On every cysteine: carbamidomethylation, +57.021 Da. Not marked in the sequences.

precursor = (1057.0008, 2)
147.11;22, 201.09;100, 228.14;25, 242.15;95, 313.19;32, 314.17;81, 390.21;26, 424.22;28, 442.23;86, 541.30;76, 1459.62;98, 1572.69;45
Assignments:
mz,ion
201.09,b2+
1459.62,y12+
242.15,int. IQ
442.23,b4+
314.17,b3+
541.30,b5+
1572.69,y13+
313.19,int. AIQ
424.22,b4-H2O+
390.21,y3+
228.14,int. QV
147.11,y1+
Peptide candidates:
  EAIQVISCGYEDKTEWGK | fairly confident
Formula: C92H141N23O32S | Theoretical neutral mass: 2111.9834 Da | Error: +1.7 ppm | Matched intensity: 100% | Bonds covered: 7 of 17 | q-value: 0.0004 | Neutral mass: 2111.987 Da

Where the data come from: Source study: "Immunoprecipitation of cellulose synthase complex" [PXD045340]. Species of origin: Arabidopsis thaliana. Sample details: material: seedlings; genotype: expressing LTi6b-GFP; treatment: control bait LTi6b-GFP; time: 10 days old; extract: GFP-Trap immunoprecipitation, on-bead trypsin digest. Digest: trypsin. Instrument = Q Exactive; fragmentation = HCD.